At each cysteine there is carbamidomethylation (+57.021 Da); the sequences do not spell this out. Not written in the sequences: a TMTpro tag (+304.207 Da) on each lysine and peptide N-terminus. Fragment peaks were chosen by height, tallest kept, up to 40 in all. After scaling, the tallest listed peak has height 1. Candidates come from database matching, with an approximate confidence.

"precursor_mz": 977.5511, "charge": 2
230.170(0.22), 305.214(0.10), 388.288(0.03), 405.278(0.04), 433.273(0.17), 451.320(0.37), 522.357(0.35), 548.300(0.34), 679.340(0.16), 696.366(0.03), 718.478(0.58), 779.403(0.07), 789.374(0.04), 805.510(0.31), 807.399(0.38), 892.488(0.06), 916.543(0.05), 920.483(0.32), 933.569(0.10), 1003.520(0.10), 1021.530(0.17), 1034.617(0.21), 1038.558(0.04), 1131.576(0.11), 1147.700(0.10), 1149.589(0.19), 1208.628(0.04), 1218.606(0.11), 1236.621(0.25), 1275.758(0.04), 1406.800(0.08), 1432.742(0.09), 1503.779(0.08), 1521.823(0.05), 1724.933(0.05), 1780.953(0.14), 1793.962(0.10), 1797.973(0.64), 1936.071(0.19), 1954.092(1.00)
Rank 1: QDMQLTQSPVAK
Confidence in the match: high
Modified residues: only the fixed ones
Calculated monoisotopic mass: 1953.0850 Da
Error: +1.3 ppm
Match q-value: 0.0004
Source protein: A-kinase anchor protein 2 isoform X4 (LOC103057419, A0A9F2PND9)
Measured neutral mass: 1953.088 Da
Peak labels:
230.170(0.22) "?", 305.214(0.10) "cleaved tag", 388.288(0.03) "?", 405.278(0.04) "a1", 433.273(0.17) "b1", 451.320(0.37) "y1", 522.357(0.35) "y2", 548.300(0.34) "b2", 679.340(0.16) "b3", 696.366(0.03) "?", 718.478(0.58) "y4", 779.403(0.07) "a4", 789.374(0.04) "?", 805.510(0.31) "y5", 807.399(0.38) "b4", 892.488(0.06) "a5", 916.543(0.05) "y6-NH3", 920.483(0.32) "b5", 933.569(0.10) "y6", 1003.520(0.10) "b6-H2O", 1021.530(0.17) "b6", 1034.617(0.21) "y7", 1038.558(0.04) "?", 1131.576(0.11) "b7-H2O", 1147.700(0.10) "y8", 1149.589(0.19) "b7", 1208.628(0.04) "a8", 1218.606(0.11) "b8-H2O", 1236.621(0.25) "b8", 1275.758(0.04) "y9", 1406.800(0.08) "y10", 1432.742(0.09) "b10", 1503.779(0.08) "b11", 1521.823(0.05) "y11", 1724.933(0.05) "?", 1780.953(0.14) "?", 1793.962(0.10) "?", 1797.973(0.64) "?", 1936.071(0.19) "?", 1954.092(1.00) "precursor"

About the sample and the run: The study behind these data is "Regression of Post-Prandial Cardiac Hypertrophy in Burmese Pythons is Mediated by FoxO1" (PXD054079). The sample material stems from Python bivittatus. Ventricle lysed in SDS buffer, reduced/alkylated, SP3 digestion with Lys-C/trypsin, TMTpro 16-plex labelling, high-pH reversed-phase fractionation into 12 fractions, nano C18 LC on Q Exactive HF-X, HCD MS2 data-dependent top-15. The sample: material: heart ventricle tissue; mixed: pooled feeding timepoints (TMT multiplex). Digestion of the proteins employed trypsin. MS instrument: Q Exactive HF-X. Fragment peaks have been charge-reduced to 1+ wherever their charge could be determined.